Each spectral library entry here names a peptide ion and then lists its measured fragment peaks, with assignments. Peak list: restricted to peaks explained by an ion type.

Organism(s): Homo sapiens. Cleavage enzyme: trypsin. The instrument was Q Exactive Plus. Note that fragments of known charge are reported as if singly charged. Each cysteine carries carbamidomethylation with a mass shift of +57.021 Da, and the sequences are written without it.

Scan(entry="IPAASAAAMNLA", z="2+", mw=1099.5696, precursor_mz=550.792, masses=[104.053, 200.139, 203.084, 203.139, 228.134, 240.133, 246.090, 282.181, 300.155, 317.128, 353.219, 398.203, 431.197, 440.249, 469.239, 511.285, 554.325, 582.325, 635.347, 653.361, 784.401, 870.446, 881.417, 898.443], heights=[52, 10, 3, 16, 12, 6, 26, 4, 3, 5, 2, 6, 3, 2, 12, 7, 4, 25, 4, 100, 42, 4, 9, 90], annotation=["imm M", "internal-NL-28", "internal-AM", "y2", "internal-NL", "internal-PAA", "internal-MN", "b3", "y3-17", "internal-AMN", "b4", "internal-PAASA", "y4-17", "b5", "internal-PAASAA", "b6", "a7", "b7", "b8-18", "b8", "b9", "a10", "b10-17", "b10"])
Confidence: firm